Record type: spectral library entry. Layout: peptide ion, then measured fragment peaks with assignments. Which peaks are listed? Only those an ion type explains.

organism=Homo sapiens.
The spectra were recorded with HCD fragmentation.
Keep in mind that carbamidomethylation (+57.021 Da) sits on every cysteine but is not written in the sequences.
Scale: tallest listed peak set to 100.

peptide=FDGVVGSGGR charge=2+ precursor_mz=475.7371
120.081 37 Imm-F
129.102 10 int(GV-CO)
157.097 2 int(GV)
158.092 2 y1-NH3
175.118 5 y1
226.118 2 int(VGS-H2O)
235.107 14 a2
244.128 3 int(VGS)
263.102 23 b2
266.645 2 y6++
272.122 6 int(DGV)
289.161 4 y3
320.123 37 b3
359.167 1 y4-NH3
371.191 3 int(DGVV)
376.193 6 y4
391.196 21 a4
401.182 3 b4-H2O
415.204 2 y5-H2O
416.185 3 y5-NH3
419.191 8 b4
433.214 60 y5
514.273 1 y6-H2O
515.257 2 y6-NH3
532.283 100 y6
631.351 7 y7
671.351 2 y8-NH3
688.372 46 y8
785.389 1 y9-H2O
803.397 17 y9
ID confidence: 0.99

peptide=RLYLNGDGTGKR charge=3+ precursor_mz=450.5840
136.076 26 Imm-Y
173.057 4 int(GD)
175.120 33 y1
228.135 5 int(LN)
231.147 13 y4++
250.652 23 y5-H2O++
259.657 49 y5++
270.194 18 b2
317.170 8 y6++
336.677 4 y7-H2O++
345.682 18 y7++
359.208 8 b6++
360.237 53 y3
405.264 14 a3
433.259 100 b3
444.582 24 parent-H2O+++
444.909 46 parent-NH3+++
461.286 22 y4
546.343 80 b4
633.334 20 y6
660.387 20 b5
672.345 10 y7-H2O
690.355 45 y7
787.380 8 y8-NH3
804.397 21 y8
815.401 19 b7-NH3
832.434 21 b7
872.432 4 b8-NH3
ID confidence: 0.99

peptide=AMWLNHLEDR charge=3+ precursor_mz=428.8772
110.072 19 Imm-H
158.093 9 y1-NH3
159.092 98 Imm-W
175.090 99 a2
175.119 100 y1
203.085 19 b2
224.116 6 int(NH-CO)
251.151 9 int(HL)
252.110 23 int(NH)
272.176 64 int(WL-CO)
273.121 6 y2-NH3
290.147 75 y2
300.171 17 int(WL)
318.128 10 int(MW)
335.170 36 y5++
365.194 19 int(LNH)
383.678 16 y6-NH3++
392.191 23 y6++
401.178 8 y3-H2O
414.215 6 int(WLN)
419.189 52 y3
431.215 9 int(MWL)
440.221 15 y7-NH3++
448.734 16 y7++
495.221 6 int(HLED)
532.274 87 y4
541.773 19 y8++
669.332 67 y5
766.350 28 y6-NH3
783.375 95 y6
896.460 30 y7
ID confidence: 0.99

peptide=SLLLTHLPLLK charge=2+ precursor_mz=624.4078
110.072 6 Imm-H
129.103 20 y1-H2O
130.087 16 y1-NH3
147.113 21 y1
173.129 100 a2
183.150 6 int(LP-CO)
199.181 10 int(LL-CO)
201.124 71 b2
211.145 16 int(LP)
215.139 3 int(LT)
227.176 6 int(LL)
239.114 7 int(TH)
242.186 8 y2-H2O
251.151 8 int(HL)
260.197 22 y2
296.199 5 b3-H2O
314.208 34 b3
324.229 14 int(LPL)
334.189 3 int(LTH-H2O)
352.198 16 int(LTH)
360.743 5 y6++
373.282 3 y3
411.268 4 y7++
427.292 3 b4
452.326 6 y4-H2O
465.283 10 int(LLTH)
467.810 3 y8++
470.335 99 y4
510.328 3 b5-H2O
524.349 3 y9++
583.420 19 y5
647.390 9 b6-H2O
665.398 10 b6
720.479 20 y6
750.489 4 a7
760.474 5 b7-H2O
778.481 17 b7
821.526 32 y7
934.609 15 y8
988.616 6 b9
1047.690 10 y9
ID confidence: 0.99

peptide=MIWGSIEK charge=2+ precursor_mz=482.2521
129.102 8 y1-H2O
130.087 4 y1-NH3
147.113 5 y1
159.092 17 Imm-W
201.123 1 int(SI)
217.137 100 a2
244.107 2 int(WG)
245.131 9 b2
258.145 11 y2-H2O
276.154 7 y2
313.129 6 int(WGS-H2O)
331.139 9 int(WGS)
351.676 3 y6-NH3++
387.189 1 int(GSIE)
389.239 3 y3
444.221 1 int(IWGS)
458.262 1 y4-H2O
476.271 5 y4
533.294 20 y5
701.364 3 y6-H2O
719.372 50 y6
ID confidence: 0.99